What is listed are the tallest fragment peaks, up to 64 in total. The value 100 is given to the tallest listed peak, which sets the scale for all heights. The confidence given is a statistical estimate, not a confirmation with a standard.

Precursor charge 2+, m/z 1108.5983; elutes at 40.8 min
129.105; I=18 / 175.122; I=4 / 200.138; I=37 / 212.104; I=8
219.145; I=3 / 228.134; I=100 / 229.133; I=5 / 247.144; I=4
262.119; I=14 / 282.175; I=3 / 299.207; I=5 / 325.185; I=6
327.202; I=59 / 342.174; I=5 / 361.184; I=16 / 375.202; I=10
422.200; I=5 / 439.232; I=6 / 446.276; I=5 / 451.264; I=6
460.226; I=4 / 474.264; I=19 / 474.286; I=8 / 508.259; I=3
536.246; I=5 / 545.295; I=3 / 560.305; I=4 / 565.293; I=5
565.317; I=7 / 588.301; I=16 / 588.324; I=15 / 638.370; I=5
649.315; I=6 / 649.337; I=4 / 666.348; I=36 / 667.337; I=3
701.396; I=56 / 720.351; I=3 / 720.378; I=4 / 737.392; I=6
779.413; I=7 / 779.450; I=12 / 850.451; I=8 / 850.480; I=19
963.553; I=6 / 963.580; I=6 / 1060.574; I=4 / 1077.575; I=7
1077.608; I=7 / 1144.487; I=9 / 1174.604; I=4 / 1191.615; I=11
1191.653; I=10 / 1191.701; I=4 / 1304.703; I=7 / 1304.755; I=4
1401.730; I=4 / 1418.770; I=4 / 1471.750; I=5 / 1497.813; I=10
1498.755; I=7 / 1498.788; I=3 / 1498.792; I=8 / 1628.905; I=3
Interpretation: [Carbamidomethyl]-VAVFNLPNLNNLAITNYIR (35%); [Carbamidomethyl]-VAVFNLPNLNNLAITNYLR (35%)
I/L variants: identical fragment masses.
Peak annotations (best match):
- 175.122: y1
- 200.138: a2
- 212.104: PN internal
- 228.134: b2
- 247.144: VF internal
- 262.119: FN internal
- 299.207: a3
- 325.185: NLP internal
- 327.202: b3
- 342.174: NLN internal
- 361.184: VFN internal
- 375.202: FNL internal
- 439.232: NLPN internal
- 446.276: a4
- 451.264: y3
- 474.264: b4
- 565.317: y4
- 588.324: b5
- 649.337: y5-NH3
- 666.348: y5
- 701.396: b6
- 779.450: y6
- 850.480: y7
- 963.553: y8
- 1060.574: y9-NH3
- 1077.608: y9
- 1174.604: y10-NH3
- 1191.653: y10
- 1304.755: y11
- 1401.730: y12-NH3
- 1418.770: y12
- 1497.813: y13-H2O
- 1498.792: y13-NH3
- 1628.905: y14

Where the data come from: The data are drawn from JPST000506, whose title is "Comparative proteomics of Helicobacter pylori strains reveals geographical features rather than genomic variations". The sample: organism: Helicobacter pylori. Digestion: trypsin.